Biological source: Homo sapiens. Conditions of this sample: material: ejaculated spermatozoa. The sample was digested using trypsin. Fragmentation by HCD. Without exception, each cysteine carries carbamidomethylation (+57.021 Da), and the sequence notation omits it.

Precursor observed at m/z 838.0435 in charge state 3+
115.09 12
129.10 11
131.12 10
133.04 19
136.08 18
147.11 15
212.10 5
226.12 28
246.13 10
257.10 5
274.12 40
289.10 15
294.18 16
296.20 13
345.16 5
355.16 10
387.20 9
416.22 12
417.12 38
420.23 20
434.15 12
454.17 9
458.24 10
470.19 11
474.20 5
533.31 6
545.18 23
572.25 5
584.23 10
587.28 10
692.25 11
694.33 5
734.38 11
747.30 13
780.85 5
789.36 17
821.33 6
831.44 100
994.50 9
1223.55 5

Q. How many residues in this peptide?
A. It has 21 residues.

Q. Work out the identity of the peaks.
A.
- y1, 147.11
- y3, 420.23
- y4, 533.31
- y6, 734.38
- y7, 831.44
- y7^2, 416.22
- y8, 994.50
- y13^2, 789.36
- b2, 274.12
- b3, 387.20
- b4, 458.24
- b5, 587.28
- y1-H2O, 129.10
- y13-NH3^2, 780.85
- a2, 246.13
- internal PN, 212.10
- internal PQ, 226.12
- internal CLA, 345.16
- internal PQE, 355.16
- internal PQED, 470.19
- internal CLAE, 474.20
- internal PNSLC, 572.25
- internal PQEDN, 584.23
- imm(C(cam)), 133.04
- imm(Y), 136.08

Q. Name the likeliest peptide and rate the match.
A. LCLAETSCPQEDNYPNSLCIK
Confidence: 0.99
Alternatives: none

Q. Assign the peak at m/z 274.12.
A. What appears at m/z 274.12 is b2, namely the first 2 residues (LC), charge 1+.

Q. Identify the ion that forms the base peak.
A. At m/z 831.44 the ion is y7, which denotes the last 7 residues (PNSLCIK), charge 1+.

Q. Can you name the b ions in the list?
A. b2, b3, b4 and b5.